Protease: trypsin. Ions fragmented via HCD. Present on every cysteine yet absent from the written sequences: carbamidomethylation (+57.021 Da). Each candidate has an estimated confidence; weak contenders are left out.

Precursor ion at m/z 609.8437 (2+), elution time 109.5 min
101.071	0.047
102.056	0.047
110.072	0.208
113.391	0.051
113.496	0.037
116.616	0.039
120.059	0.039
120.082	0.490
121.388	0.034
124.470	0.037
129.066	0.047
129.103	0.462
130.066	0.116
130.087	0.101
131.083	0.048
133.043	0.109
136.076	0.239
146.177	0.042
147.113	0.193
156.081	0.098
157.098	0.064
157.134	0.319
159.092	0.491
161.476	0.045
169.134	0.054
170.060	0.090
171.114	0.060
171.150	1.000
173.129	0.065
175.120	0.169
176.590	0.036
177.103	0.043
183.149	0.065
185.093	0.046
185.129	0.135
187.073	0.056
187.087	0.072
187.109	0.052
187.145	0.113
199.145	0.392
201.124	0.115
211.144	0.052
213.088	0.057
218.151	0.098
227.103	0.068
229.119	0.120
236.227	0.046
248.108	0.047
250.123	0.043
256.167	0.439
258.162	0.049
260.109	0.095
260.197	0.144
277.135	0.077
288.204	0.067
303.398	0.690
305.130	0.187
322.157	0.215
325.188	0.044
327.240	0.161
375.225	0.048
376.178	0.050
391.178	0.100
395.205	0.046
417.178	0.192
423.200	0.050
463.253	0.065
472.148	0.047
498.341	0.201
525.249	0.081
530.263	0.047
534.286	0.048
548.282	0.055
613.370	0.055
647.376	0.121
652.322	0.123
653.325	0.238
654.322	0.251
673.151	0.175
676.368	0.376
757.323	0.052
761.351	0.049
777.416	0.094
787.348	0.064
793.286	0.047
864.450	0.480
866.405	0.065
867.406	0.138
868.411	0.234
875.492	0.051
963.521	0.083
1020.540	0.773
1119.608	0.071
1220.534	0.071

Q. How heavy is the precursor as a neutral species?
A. By the relation M = (m/z − 1.00728) × 2, M is 1217.673 Da.

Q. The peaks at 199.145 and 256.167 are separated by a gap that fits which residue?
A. The gap equals 57.022 and corresponds to glycine (G), which has a residue mass of 57.021.

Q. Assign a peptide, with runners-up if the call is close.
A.
- VVGVSTPFGDIK (high)

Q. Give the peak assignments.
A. imm F 120.082, y1-H2O 129.103, y1-NH3 130.087, y1 147.113, a2 171.150, b2 199.145, b3 256.167, y2 260.197, y3 375.225, int. PFGD 417.178, int. PFGDI 530.263, y6 676.368, y7 777.416, y8 864.450, y9 963.521, y10 1020.540, y11 1119.608

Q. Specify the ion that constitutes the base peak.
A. m/z: 171.150 | Ion: a2 | Description: the first 2 residues (VV), charge 1+, minus CO